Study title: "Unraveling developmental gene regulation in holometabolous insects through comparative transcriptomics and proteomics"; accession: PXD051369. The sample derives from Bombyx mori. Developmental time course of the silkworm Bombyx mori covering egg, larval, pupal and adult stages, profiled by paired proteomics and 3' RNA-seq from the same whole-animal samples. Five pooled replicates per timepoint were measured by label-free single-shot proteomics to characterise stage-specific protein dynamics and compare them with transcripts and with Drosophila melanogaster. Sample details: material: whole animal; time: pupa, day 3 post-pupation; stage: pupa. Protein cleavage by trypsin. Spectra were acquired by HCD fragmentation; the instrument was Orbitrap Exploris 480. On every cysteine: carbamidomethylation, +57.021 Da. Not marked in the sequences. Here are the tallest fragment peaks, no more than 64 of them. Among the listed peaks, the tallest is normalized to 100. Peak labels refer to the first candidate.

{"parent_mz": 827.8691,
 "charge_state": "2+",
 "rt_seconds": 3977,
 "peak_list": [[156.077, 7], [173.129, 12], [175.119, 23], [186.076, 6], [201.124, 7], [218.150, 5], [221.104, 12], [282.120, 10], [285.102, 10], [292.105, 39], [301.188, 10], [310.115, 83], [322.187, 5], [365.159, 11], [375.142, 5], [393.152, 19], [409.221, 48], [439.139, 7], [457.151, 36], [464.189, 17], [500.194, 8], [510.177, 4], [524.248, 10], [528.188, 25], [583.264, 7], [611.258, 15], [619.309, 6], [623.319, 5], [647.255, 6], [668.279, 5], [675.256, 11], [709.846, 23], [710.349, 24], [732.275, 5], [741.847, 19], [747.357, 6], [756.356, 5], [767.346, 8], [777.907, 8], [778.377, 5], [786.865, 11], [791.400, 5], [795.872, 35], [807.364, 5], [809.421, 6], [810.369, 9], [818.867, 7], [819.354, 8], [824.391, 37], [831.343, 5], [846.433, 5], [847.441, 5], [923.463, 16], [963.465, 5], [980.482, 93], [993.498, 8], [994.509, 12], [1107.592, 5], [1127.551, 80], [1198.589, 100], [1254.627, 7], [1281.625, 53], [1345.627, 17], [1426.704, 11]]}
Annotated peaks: [(175.119, "y1"), (282.120, "a3"), (285.102, "internal HM(ox)"), (292.105, "b3-H2O"), (310.115, "b3"), (322.187, "y2"), (393.152, "b4-CH4SO"), (409.221, "y3"), (439.139, "b4-H2O"), (457.151, "b4"), (464.189, "b9-H2O(2+)"), (500.194, "a5"), (510.177, "b5-H2O"), (524.248, "y4"), (528.188, "b5"), (611.258, "b6-CH4SO"), (623.319, "y5"), (668.279, "b7-CH4SO"), (675.256, "b6"), (709.846, "y13-CH4SO(2+)"), (710.349, "y6"), (732.275, "b7"), (741.847, "y13(2+)"), (767.346, "b8-CH4SO"), (795.872, "precursor-CH4SO(2+)"), (807.364, "y7-NH3"), (818.867, "precursor-H2O(2+)"), (819.354, "precursor-NH3(2+)"), (824.391, "y7"), (831.343, "b8"), (923.463, "y8"), (963.465, "y9-NH3"), (980.482, "y9"), (1127.551, "y10"), (1198.589, "y11"), (1281.625, "y12-CH4SO"), (1345.627, "y12")]
Ranking: {"GDHM(ox)AFGVNSVDSFR": "very strong"}
Molecular formula: C70H103N21O24S; Error: +1.9 ppm; Matched intensity: 82%; Bonds covered: 13 of 14; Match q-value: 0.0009; Order not fixed by the main ion series: G1-D2